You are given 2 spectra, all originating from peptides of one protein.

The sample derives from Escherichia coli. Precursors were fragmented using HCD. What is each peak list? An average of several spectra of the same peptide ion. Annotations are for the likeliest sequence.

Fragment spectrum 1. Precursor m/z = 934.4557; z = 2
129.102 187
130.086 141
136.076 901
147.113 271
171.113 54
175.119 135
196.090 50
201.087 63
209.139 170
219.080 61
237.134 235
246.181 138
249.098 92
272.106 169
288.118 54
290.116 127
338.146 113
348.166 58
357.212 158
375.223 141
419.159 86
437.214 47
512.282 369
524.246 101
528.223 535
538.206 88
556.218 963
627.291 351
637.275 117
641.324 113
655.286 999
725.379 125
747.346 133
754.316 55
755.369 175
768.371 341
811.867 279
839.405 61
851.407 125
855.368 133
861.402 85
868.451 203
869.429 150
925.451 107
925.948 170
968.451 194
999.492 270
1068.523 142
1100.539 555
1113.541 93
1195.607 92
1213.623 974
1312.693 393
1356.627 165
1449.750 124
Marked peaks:
129.10: y1-H2O
130.09: y1-NH3
147.11: y1
201.09: AE internal
209.14: HV-CO internal
219.08: b2
237.13: HV internal
246.18: y2
272.11: b3-H2O
288.12: SAE internal
290.12: b3
338.15: AEH internal
357.21: y3-H2O
375.22: y3
419.16: b4
437.21: AEHV internal
512.28: y4
528.22: a5
538.21: b5-H2O
556.22: b5
627.29: a6
637.28: b6-H2O
641.32: y5
655.29: b6
725.38: y12^2+
747.35: b13^2+
755.37: y6
768.37: b7
811.87: b14^2+
851.41: b8-H2O
861.40: b15^2+
868.45: y7
925.45: precursor-H2O^2+
925.95: precursor-NH3^2+
999.49: y8
1100.54: y9
1113.54: b10
1195.61: y10-H2O
1213.62: y10
1312.69: y11
1356.63: b12
1449.75: y12
Candidate peptides:
1) MSAEHVLTMLNEHEVK (confidence 99%)

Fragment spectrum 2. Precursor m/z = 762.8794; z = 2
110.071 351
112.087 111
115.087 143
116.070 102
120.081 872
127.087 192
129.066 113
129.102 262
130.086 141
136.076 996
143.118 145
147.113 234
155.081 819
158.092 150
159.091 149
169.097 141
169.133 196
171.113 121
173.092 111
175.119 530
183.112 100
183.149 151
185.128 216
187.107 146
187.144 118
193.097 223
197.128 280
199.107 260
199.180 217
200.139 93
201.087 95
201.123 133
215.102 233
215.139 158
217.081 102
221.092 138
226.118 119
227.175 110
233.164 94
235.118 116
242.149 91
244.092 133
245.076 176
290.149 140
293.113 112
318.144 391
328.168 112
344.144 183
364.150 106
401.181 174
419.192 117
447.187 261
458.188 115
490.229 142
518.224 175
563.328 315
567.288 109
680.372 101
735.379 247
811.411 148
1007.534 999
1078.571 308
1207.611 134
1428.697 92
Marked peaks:
112.09: Imm-R-NH3
127.09: a2
136.08: Imm-Y
155.08: b2
158.09: y1-NH3
175.12: y1
290.15: a3
318.14: b3
328.17: PVM internal
364.15: YEA internal
419.19: a4
447.19: b4
490.23: a5
518.22: b5
567.29: y5
680.37: y6
811.41: y7
1007.53: y9
1078.57: y10
1207.61: y11
Candidate peptides:
1) PGYEAPVMLAYSAR (confidence 99%)

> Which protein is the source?
Glutamine synthetase (glnA, P0A9C5).

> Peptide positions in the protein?
MSAEHVLTMLNEHEVK (1-16), PGYEAPVMLAYSAR (325-338).

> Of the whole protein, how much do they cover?
6% of the sequence (30 out of 469 residues).